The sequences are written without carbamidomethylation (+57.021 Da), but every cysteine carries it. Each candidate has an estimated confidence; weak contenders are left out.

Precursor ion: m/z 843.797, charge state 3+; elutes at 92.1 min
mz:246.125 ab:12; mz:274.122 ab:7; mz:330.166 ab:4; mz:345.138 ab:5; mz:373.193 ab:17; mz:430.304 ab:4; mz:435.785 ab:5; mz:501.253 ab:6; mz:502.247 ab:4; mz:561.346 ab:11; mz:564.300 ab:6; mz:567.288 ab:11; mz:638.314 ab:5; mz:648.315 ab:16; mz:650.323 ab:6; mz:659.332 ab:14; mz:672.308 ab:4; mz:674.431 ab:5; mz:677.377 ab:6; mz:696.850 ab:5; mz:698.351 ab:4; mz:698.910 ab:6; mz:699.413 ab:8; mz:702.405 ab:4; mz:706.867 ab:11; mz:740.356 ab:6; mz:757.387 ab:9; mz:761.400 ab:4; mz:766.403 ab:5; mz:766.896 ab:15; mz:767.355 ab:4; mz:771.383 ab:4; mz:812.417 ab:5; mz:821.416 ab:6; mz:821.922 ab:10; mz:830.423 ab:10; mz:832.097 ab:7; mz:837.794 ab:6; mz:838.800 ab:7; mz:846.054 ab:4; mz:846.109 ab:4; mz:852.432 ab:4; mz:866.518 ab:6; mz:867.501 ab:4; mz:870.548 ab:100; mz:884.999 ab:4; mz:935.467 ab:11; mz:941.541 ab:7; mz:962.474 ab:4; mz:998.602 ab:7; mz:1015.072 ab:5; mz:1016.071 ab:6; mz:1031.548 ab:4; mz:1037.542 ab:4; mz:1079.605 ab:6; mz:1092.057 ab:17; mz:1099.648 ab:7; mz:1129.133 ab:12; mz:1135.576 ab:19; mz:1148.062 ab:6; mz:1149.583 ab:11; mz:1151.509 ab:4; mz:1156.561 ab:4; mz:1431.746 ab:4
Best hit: CIVQFLEKDPSLTQPVIMGLLK 99%
Mods: only the fixed ones
Neutral mass: 2528.369 Da
Termini: one end was not made by the enzyme
Order taken from the database: C1-I2, E7-D9, P10-S11, P15-V16, G19-K22
Ions assigned:
mz:246.125 ab:12 (a2); mz:274.122 ab:7 (b2); mz:330.166 ab:4 (none); mz:345.138 ab:5 (none); mz:373.193 ab:17 (b3); mz:430.304 ab:4 (y4); mz:435.785 ab:5 (y8++); mz:501.253 ab:6 (b4); mz:502.247 ab:4 (none); mz:561.346 ab:11 (y5); mz:564.300 ab:6 (none); mz:567.288 ab:11 (b9++); mz:638.314 ab:5 (none); mz:648.315 ab:16 (b5); mz:650.323 ab:6 (b11-H2O++); mz:659.332 ab:14 (b11++); mz:672.308 ab:4 (none); mz:674.431 ab:5 (y6); mz:677.377 ab:6 (none); mz:696.850 ab:5 (none); mz:698.351 ab:4 (none); mz:698.910 ab:6 (y13++); mz:699.413 ab:8 (y13++ iso1); mz:702.405 ab:4 (none); mz:706.867 ab:11 (b12-H2O++); mz:740.356 ab:6 (none); mz:757.387 ab:9 (b13-H2O++); mz:761.400 ab:4 (b6); mz:766.403 ab:5 (b13++); mz:766.896 ab:15 (none); mz:767.355 ab:4 (none); mz:771.383 ab:4 (none); mz:812.417 ab:5 (none); mz:821.416 ab:6 (b14-H2O++); mz:821.922 ab:10 (b14-NH3++); mz:830.423 ab:10 (b14++); mz:832.097 ab:7 (none); mz:837.794 ab:6 (precursor-H2O+++); mz:838.800 ab:7 (none); mz:846.054 ab:4 (none); mz:846.109 ab:4 (none); mz:852.432 ab:4 (none); mz:866.518 ab:6 (none); mz:867.501 ab:4 (none); mz:870.548 ab:100 (y8); mz:884.999 ab:4 (y16++); mz:935.467 ab:11 (none); mz:941.541 ab:7 (y17++); mz:962.474 ab:4 (none); mz:998.602 ab:7 (y9); mz:1015.072 ab:5 (y18++); mz:1016.071 ab:6 (none); mz:1031.548 ab:4 (none); mz:1037.542 ab:4 (none); mz:1079.605 ab:6 (none); mz:1092.057 ab:17 (none); mz:1099.648 ab:7 (y10); mz:1129.133 ab:12 (none); mz:1135.576 ab:19 (none); mz:1148.062 ab:6 (none); mz:1149.583 ab:11 (none); mz:1151.509 ab:4 (none); mz:1156.561 ab:4 (none); mz:1431.746 ab:4 (none)

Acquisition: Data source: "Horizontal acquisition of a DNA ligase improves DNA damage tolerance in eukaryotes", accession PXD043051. The sample originates from Adineta vaga. The peptides come from proteins digested with trypsin. Run on timsTOF Pro.